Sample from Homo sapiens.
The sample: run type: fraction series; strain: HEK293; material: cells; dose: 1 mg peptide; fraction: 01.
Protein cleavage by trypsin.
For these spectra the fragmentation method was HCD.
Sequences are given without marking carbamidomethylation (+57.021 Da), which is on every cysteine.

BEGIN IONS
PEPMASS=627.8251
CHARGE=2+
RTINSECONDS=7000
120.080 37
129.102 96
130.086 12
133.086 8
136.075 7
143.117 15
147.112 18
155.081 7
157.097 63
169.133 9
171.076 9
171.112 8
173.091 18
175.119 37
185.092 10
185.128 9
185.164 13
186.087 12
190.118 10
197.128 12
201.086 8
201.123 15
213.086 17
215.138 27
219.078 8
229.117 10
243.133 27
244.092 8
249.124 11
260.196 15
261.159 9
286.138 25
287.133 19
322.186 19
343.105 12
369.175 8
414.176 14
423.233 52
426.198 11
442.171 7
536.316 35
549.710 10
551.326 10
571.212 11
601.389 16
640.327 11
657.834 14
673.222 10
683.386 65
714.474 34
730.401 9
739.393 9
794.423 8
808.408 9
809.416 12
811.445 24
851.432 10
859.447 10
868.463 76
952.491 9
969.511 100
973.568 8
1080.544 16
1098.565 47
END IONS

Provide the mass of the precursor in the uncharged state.
Subtract 1.00728 from the m/z and multiply the result by 2: 1253.636 Da.

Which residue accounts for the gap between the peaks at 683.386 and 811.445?
That is a gap of 128.059, so it matches glutamine (Q) (residue mass 128.059).

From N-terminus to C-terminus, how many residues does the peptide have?
10 residues.

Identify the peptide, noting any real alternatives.
[Carbamyl]-LETGQFLTFR, confident

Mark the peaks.
y1+ (175.119); y2+ (322.186); y3+ (423.233); y4+ (536.316); y5+ (683.386); y6+ (811.445); y7+ (868.463); y8+ (969.511); b1+ (157.097); b2+ (286.138); y6-NH3+ (794.423); y7-NH3+ (851.432); y8-NH3+ (952.491); b3-H2O+ (369.175); b4-H2O+ (426.198); a1+ (129.102); internal-GQ (186.087); internal-LT-H2O (197.128); internal-LT (215.138); internal-TF (249.124); internal-FL (261.159); internal-TGQ (287.133); imm F (120.080)

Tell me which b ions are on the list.
b1 and b2.

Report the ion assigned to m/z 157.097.
Peak m/z 157.097 -> b1+: the first residue (L), charge 1+.

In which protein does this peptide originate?
Ubiquitin-like modifier-activating enzyme 6 (UBA6, A0AVT1), residues 239 to 248.